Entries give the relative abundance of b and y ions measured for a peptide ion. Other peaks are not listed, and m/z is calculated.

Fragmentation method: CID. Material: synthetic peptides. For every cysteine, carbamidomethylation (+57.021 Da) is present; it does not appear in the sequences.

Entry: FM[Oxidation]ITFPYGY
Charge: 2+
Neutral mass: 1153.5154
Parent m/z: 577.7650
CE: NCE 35
MZ;Height;annotation
182.081;17.2;y1
239.103;16.8;y2
295.111;6.8;b2
402.166;7.3;y3
408.195;9.2;b3
499.219;100.0;y4
509.243;19.8;b4
646.287;18.3;y5
656.311;73.4;b5
747.335;9.3;y6
753.364;6.5;b6
860.419;6.6;y7
916.427;28.2;b7
973.449;33.3;b8

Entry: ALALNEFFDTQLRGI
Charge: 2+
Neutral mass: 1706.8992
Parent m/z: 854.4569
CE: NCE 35
MZ;Height;annotation
256.166;3.8;b3
345.224;23.0;y3
369.250;5.9;b4
458.309;25.2;y4
483.293;5.4;b5
548.793;0.8;y9 2+
586.367;17.9;y5
612.335;16.0;b6
613.314;2.1;y10 2+
670.336;11.1;y11 2+
687.415;34.0;y6
726.878;18.0;y12 2+
759.404;14.6;b7
760.399;100.0;b13 2+
762.396;24.5;y13 2+
788.910;44.3;b14 2+
802.442;52.2;y7
906.472;16.0;b8
949.510;45.1;y8
1021.499;22.8;b9
1096.579;49.7;y9
1122.547;10.4;b10
1225.621;20.0;y10
1250.605;13.8;b11
1339.664;27.4;y11
1363.689;19.7;b12
1452.748;4.8;y12
1519.790;0.4;b13
1523.785;1.7;y13

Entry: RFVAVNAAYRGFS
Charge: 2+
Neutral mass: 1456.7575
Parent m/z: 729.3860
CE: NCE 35
MZ;Height;annotation
253.118;3.0;y2
304.177;4.2;b2
310.140;1.6;y3
344.200;9.7;b6 2+
379.719;12.4;b7 2+
386.193;5.8;y7 2+
403.245;7.5;b3
415.238;4.2;b8 2+
443.214;0.8;y8 2+
466.241;9.6;y4
474.282;44.5;b4
528.267;5.3;y10 2+
573.351;32.9;b5
574.820;100.0;b10 2+
603.331;23.3;b11 2+
629.304;10.4;y5
651.336;3.3;y12 2+
676.865;96.2;b12 2+
687.394;35.3;b6
700.341;26.6;y6
758.431;24.0;b7
771.378;19.7;y7
829.468;86.2;b8
885.421;35.6;y8
984.490;22.2;y9
992.531;60.2;b9
1055.527;35.3;y10
1148.632;0.9;b10
1154.595;50.0;y11
1205.654;1.4;b11
1301.664;64.2;y12
1352.722;0.7;b12

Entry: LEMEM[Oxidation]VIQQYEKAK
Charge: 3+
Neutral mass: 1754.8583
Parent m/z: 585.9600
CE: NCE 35
MZ;Height;annotation
218.150;0.3;y2
238.147;0.1;y4 2+
243.134;8.7;b2
319.679;0.1;y5 2+
346.245;0.8;y3
374.174;0.8;b3
447.738;0.9;y7 2+
475.287;0.7;y4
503.217;0.7;b4
504.280;2.1;y8 2+
553.814;1.9;y9 2+
627.332;3.1;y10 2+
638.351;1.1;y5
650.252;0.5;b5
691.853;5.1;y11 2+
749.321;2.0;b6
757.373;100.0;y12 2+
766.409;1.3;y6
769.865;0.5;b12 2+
805.384;0.9;b13 2+
821.894;18.6;y13 2+
862.405;0.6;b7
894.468;1.4;y7
990.463;0.2;b8
1007.552;0.3;y8
1106.620;0.1;y9
1118.522;0.2;b9
1410.628;0.1;b11

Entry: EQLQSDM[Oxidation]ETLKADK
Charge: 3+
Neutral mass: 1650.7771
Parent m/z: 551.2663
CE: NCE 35
MZ;Height;annotation
147.113;0.1;y1
167.092;0.1;y3 2+
231.140;0.2;y4 2+
258.108;1.8;b2
262.140;0.5;y2
287.682;0.4;y5 2+
333.177;0.9;y3
338.205;1.5;y6 2+
371.193;1.6;b3
402.727;1.8;y7 2+
461.272;0.9;y4
499.251;1.0;b4
533.758;25.9;y9 2+
574.356;0.4;y5
577.274;100.0;y10 2+
586.283;0.2;b5
641.303;92.0;y11 2+
660.311;0.3;b11 2+
675.404;0.6;y6
695.830;0.2;b12 2+
697.845;57.5;y12 2+
701.310;0.5;b6
753.343;1.5;b13 2+
761.875;0.3;y13 2+
804.446;0.3;y7
848.345;0.1;b7
951.482;0.3;y8
1066.509;0.1;y9
1153.541;0.1;y10
1191.520;0.1;b10

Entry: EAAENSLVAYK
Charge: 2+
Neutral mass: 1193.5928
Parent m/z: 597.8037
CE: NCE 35
MZ;Height;annotation
201.087;25.8;b2
272.124;13.2;b3
297.186;4.8;y5 2+
310.176;35.5;y2
381.213;100.0;y3
401.167;16.8;b4
462.245;16.1;y8 2+
480.282;48.8;y4
497.764;84.5;y9 2+
515.210;14.9;b5
533.282;31.1;y10 2+
593.366;5.7;y5
680.398;52.1;y6
715.326;9.9;b7
794.441;57.3;y7
814.394;9.5;b8
885.431;5.8;b9
923.483;20.1;y8
994.520;36.3;y9
1048.495;27.5;b10
1065.557;14.5;y10

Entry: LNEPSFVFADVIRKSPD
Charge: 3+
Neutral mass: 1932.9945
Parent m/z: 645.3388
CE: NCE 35
MZ;Height;annotation
228.134;7.5;b2
231.098;0.8;y2
301.666;0.1;y5 2+
318.130;0.6;y3
357.177;11.1;b3
358.208;1.5;y6 2+
407.743;0.9;y7 2+
446.225;0.2;y4
454.230;0.3;b4
465.256;0.5;y8 2+
500.775;1.8;y9 2+
541.262;0.5;b5
574.309;6.7;y10 2+
602.326;1.6;y5
623.843;11.6;y11 2+
688.330;0.3;b6
697.377;4.0;y12 2+
715.410;0.3;y6
740.893;11.3;y13 2+
744.896;0.6;b13 2+
787.398;0.8;b7
789.420;88.3;y14 2+
808.943;0.6;b14 2+
814.478;0.9;y7
852.459;0.9;b15 2+
853.941;100.0;y15 2+
910.963;22.6;y16 2+
929.505;0.5;y8
934.467;0.1;b8
1000.542;0.2;y9
1005.504;0.1;b9
1120.531;0.1;b10
1147.611;0.2;y10
1246.679;0.1;y11
1332.683;0.1;b12
1393.747;0.1;y12

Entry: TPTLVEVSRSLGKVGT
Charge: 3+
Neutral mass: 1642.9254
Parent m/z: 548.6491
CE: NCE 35
MZ;Height;annotation
177.087;0.3;y2
199.108;15.2;b2
231.140;0.3;y5 2+
276.155;0.6;y3
287.682;0.2;y6 2+
300.155;3.4;b3
331.198;0.2;y7 2+
404.250;1.1;y4
409.248;4.1;y8 2+
413.239;10.1;b4
452.764;8.3;y9 2+
461.272;17.5;y5
492.280;20.6;b9 2+
502.298;28.5;y10 2+
512.308;10.1;b5
535.796;5.2;b10 2+
566.820;46.8;y11 2+
574.356;4.0;y6
592.338;5.7;b11 2+
616.354;100.0;y12 2+
641.350;5.5;b6
661.388;10.8;y7
672.896;44.3;y13 2+
684.896;3.8;b13 2+
723.420;83.9;y14 2+
734.430;3.6;b14 2+
740.419;1.5;b7
762.941;6.7;b15 2+
771.946;17.0;y15 2+
817.489;0.4;y8
827.451;1.1;b8
904.521;0.9;y9
983.552;0.4;b9
1003.589;0.6;y10
1070.584;1.2;b10
1132.632;0.7;y11
1183.668;0.5;b11
1231.700;0.3;y12
1240.690;0.2;b12
1368.785;0.1;b13

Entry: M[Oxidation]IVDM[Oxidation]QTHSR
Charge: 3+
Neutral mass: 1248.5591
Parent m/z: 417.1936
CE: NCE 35
MZ;Height;annotation
175.119;1.1;y1
200.109;0.7;y3 2+
250.632;1.1;y4 2+
261.127;8.6;b2
262.151;1.9;y2
314.662;0.8;y5 2+
360.195;8.1;b3
388.179;9.1;y6 2+
399.210;7.2;y3
445.693;22.3;y7 2+
475.222;2.6;b4
495.227;100.0;y8 2+
500.258;1.9;y4
538.231;0.7;b9 2+
551.769;9.4;y9 2+
622.258;0.1;b5
628.316;0.4;y5
750.316;0.2;b6
775.352;1.0;y6
851.364;0.1;b7
890.378;0.1;y7

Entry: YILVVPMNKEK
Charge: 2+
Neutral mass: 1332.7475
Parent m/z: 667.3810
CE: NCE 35
MZ;Height;annotation
276.155;0.7;y2
277.155;19.7;b2
325.171;0.1;y5 2+
373.697;2.7;y6 2+
390.239;23.7;b3
404.250;0.8;y3
423.231;3.6;y7 2+
472.765;1.8;y8 2+
489.307;23.8;b4
518.293;1.4;y4
529.307;44.3;y9 2+
529.807;44.3;b9 2+
585.849;5.5;y10 2+
588.376;11.7;b5
594.328;0.8;b10 2+
649.334;5.8;y5
685.428;0.5;b6
746.387;100.0;y6
816.469;0.3;b7
845.455;58.5;y7
930.512;0.3;b8
944.523;29.2;y8
1057.607;27.8;y9
1058.607;13.2;b9
1170.692;0.4;y10
1187.649;3.8;b10

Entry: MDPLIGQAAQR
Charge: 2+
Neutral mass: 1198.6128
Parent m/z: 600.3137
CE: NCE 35
MZ;Height;annotation
175.119;0.4;y1
247.075;2.3;b2
287.159;0.1;y5 2+
303.178;3.1;y2
344.127;1.3;b3
372.212;0.6;y7 2+
374.215;4.7;y3
445.252;5.7;y4
457.212;7.0;b4
477.280;100.0;y9 2+
534.793;3.5;y10 2+
570.296;31.9;b5
573.310;4.3;y5
627.317;3.4;b6
630.332;44.0;y6
743.416;12.1;y7
755.376;4.1;b7
826.413;4.7;b8
856.500;1.2;y8
897.450;4.1;b9
953.553;9.9;y9
1025.508;3.3;b10
1068.580;0.3;y10

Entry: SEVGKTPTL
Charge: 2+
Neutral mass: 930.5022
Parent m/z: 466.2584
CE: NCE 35
MZ;Height;annotation
132.102;0.3;y1
217.082;66.6;b2
233.150;0.8;y2
251.137;0.1;b5 2+
280.176;0.1;y5 2+
301.661;0.2;b6 2+
308.687;0.1;y6 2+
316.150;25.2;b3
330.202;6.5;y3
350.187;0.2;b7 2+
358.221;16.5;y7 2+
373.172;2.0;b4
400.711;6.6;b8 2+
422.742;1.4;y8 2+
431.250;6.3;y4
501.267;4.8;b5
559.345;3.5;y5
602.314;6.3;b6
616.366;63.5;y6
699.367;0.6;b7
715.435;100.0;y7
800.415;8.0;b8
844.477;0.1;y8

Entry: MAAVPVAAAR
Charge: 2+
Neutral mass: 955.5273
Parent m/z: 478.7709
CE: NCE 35
MZ;Height;annotation
175.119;2.0;y1
203.085;4.3;b2
244.153;0.1;y5 2+
246.156;1.1;y2
274.122;13.4;b3
292.679;1.7;y6 2+
317.193;0.6;y3
342.214;1.2;y7 2+
373.190;52.3;b4
377.732;0.3;y8 2+
388.230;0.7;y4
413.251;0.3;y9 2+
470.243;2.1;b5
487.299;0.6;y5
569.312;0.3;b6
584.352;100.0;y6
640.349;0.6;b7
683.420;4.8;y7
711.386;0.7;b8
754.457;13.9;y8
782.423;0.3;b9
825.494;2.5;y9